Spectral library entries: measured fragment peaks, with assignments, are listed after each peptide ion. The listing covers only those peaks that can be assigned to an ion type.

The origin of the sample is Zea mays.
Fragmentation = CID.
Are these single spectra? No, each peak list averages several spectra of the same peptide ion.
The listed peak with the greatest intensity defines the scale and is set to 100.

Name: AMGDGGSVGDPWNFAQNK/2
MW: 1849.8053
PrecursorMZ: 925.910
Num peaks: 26
389.206 17 y(3)
432.148 11 b(5)
460.245 19 y(4)
489.170 12 b(6)
548.213 7 a(7)
558.189 13 b(7)-H2O
576.201 41 b(7)
647.276 22 a(8)
657.257 61 b(8)-H2O
675.265 56 b(8)
704.321 8 y(6)-NH3
710.333 8 y(13)(2+)
714.282 9 b(9)-H2O
721.352 41 y(6)
730.323 26 y(14)-NH3(2+)
732.290 28 b(9)
738.837 14 y(14)(2+)
824.855 22 y(16)(2+)
829.305 12 b(10)-H2O
847.311 100 b(10)
907.424 10 y(7)
916.888 42 parent-H2O(2+)
1004.481 89 y(8)
1119.508 14 y(9)
1130.443 18 b(12)
1176.526 67 y(10)
Estimated probability: 0.99

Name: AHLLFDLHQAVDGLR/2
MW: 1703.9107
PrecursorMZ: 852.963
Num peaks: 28
209.100 28 b(2)
322.180 100 b(3)
345.219 54 y(3)
435.263 71 b(4)
460.242 17 y(4)
554.338 17 a(5)
559.309 21 y(5)
582.333 44 b(5)
630.347 44 y(6)
692.362 23 y(12)(2+)
697.356 69 b(6)
748.903 74 y(13)(2+)
758.405 66 y(7)
782.445 18 a(7)
810.437 51 b(7)
817.432 31 y(14)(2+)
843.947 23 parent-H2O(2+)
844.445 42 parent-NH3(2+)
895.461 91 y(8)
947.498 29 b(8)
1008.546 47 y(9)
1075.554 17 b(9)
1123.570 48 y(10)
1270.639 47 y(11)
1360.690 10 b(12)
1383.724 31 y(12)
1496.798 10 y(13)
1497.810 13 y(13) M+1
Estimated probability: 0.99

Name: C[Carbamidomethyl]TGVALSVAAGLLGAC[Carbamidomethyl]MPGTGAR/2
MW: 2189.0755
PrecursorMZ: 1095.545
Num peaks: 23
418.172 33 b(4)
489.203 26 b(5)
558.292 93 y(6)
602.290 35 b(6)
671.313 15 b(7)-H2O
689.324 63 b(7)
770.376 43 b(8)-H2O
788.384 19 b(8)
841.412 15 b(9)-H2O
849.358 38 y(8)
859.428 32 b(9)
912.448 14 b(10)-H2O
920.396 28 y(9)
930.460 30 b(10)
977.421 100 y(10)
1087.023 17 parent-NH3(2+)
1090.501 47 y(11)
1100.551 19 b(12)
1213.645 24 b(13)
1260.605 40 y(13)
1331.639 23 y(14)
1332.643 23 y(14) M+1
1402.682 24 y(15)
Estimated probability: 0.99

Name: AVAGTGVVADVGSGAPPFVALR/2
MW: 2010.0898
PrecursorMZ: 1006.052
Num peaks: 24
359.233 17 y(3)
400.212 17 b(5)
457.228 22 b(6)
528.304 49 a(7)
538.283 14 b(7)-H2O
556.303 35 b(7)
588.337 16 y(5)-NH3
627.378 22 a(8)
655.371 42 b(8)
702.426 17 y(6)
708.386 11 b(9)-H2O
726.411 22 b(9)
728.391 16 y(15)(2+)
799.475 86 y(7)
841.442 11 b(10)
885.472 13 y(19)(2+)
927.528 14 y(9)
940.500 30 b(11)
1014.558 12 y(10)
1015.576 10 y(10) M+1
1071.585 100 y(11)
1285.663 10 y(13)
1356.723 36 y(14)
1455.773 22 y(15)
Estimated probability: 0.99